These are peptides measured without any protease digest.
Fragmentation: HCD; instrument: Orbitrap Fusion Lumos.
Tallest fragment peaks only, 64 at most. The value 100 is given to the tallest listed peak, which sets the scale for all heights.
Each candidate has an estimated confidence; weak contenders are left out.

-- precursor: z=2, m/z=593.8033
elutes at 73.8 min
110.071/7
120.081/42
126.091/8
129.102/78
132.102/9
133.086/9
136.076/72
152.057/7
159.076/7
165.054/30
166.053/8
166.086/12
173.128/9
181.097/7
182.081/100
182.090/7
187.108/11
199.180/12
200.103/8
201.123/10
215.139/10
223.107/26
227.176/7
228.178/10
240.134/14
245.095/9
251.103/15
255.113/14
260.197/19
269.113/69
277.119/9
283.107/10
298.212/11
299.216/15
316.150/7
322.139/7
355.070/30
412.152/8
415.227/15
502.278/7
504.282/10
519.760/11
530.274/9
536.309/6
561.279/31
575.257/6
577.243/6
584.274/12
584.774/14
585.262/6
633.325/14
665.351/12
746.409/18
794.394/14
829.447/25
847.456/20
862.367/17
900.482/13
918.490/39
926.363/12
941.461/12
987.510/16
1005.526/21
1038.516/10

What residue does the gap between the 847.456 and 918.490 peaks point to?
Observed difference: 71.034. Matching residue: alanine (A). Residue mass: 71.037.

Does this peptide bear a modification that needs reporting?
None to report.

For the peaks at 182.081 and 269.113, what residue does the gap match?
gap=87.032; residue=serine (S); residue mass=87.032

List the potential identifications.
* KLFDELTASY: 99%

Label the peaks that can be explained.
182.081 is y1, 269.113 is y2, 504.282 is b4, 633.325 is b5, 746.409 is b6, 847.456 is b7, 918.490 is b8, 1005.526 is b9, 251.103 is y2-18, 322.139 is y3-18, 829.447 is b7-18, 415.227 is b7-18^2, 900.482 is b8-18, 987.510 is b9-18, 159.076 is internal AS, 215.139 is internal LT, 120.081 is immonium F, 136.076 is immonium Y
Probable co-eluting peptide: M[Oxidation]PFEEFEKL, 2+, precursor 593.28. Ions: 132.102 is y1, 245.095 is b2, 260.197 is y2, 536.309 is y4, 665.351 is y5, 794.394 is y6, 926.363 is b7, 941.461 is y7, 1038.516 is y8